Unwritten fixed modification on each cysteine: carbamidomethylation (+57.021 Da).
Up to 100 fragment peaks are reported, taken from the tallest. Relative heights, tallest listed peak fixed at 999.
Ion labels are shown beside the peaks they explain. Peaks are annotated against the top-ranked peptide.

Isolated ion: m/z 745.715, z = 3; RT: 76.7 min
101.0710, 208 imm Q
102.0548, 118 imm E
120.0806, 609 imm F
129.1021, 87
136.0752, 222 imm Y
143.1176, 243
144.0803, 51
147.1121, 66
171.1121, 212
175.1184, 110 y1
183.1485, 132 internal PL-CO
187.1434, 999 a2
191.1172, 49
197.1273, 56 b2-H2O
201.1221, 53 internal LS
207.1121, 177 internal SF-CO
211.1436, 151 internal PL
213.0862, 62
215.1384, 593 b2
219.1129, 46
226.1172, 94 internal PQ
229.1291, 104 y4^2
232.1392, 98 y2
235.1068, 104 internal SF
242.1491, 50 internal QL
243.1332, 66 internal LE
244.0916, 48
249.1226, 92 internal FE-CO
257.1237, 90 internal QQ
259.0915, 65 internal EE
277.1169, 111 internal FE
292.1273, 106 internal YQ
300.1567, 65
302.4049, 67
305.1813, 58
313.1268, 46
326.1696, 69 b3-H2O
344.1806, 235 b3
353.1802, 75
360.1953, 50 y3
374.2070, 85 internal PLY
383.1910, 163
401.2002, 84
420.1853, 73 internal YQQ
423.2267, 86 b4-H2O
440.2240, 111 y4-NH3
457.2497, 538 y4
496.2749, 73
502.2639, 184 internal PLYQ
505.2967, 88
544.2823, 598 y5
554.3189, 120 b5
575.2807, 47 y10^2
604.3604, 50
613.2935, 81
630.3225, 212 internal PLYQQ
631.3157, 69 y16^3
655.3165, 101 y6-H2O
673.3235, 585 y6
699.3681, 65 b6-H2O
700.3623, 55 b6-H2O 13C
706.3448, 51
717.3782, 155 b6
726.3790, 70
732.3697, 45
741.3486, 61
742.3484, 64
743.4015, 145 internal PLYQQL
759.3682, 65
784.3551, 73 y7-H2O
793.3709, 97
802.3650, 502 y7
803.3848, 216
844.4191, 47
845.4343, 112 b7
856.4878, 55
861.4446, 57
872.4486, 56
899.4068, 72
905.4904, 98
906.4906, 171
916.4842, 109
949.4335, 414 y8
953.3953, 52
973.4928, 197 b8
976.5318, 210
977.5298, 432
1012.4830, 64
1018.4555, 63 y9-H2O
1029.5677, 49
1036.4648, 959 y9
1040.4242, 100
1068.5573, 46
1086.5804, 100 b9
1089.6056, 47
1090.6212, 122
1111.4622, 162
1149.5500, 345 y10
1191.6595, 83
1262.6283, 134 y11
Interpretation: TLEPLYQQLLSFEESPQGR - 99%
PTMs: none; Elemental formula: C100H155N25O33; Calculated mass: 2234.1219 Da; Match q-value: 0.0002; Species: Mus musculus
Likely interfering peptide: GLETIASDVVSLASK/2 at m/z 745.41, with y1 147.1121, b2 171.1121, b3 300.1567, y3 305.1813, b4 401.2002, y5 505.2967, y6 604.3604, y9 905.4904, y10 976.5318, y11 1089.6056

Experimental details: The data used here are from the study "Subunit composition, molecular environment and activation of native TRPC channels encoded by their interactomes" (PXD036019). The study's record names Mus musculus and Rattus norvegicus. Conditions of this sample: material: brain plasma membrane-enriched fraction; genotype: TRPC1 knockout; treatment: affinity purification with anti-TRPC1 antibodies (1A+1B); extract: solubilised in ComplexioLyte CL-91. Proteins were digested with trypsin.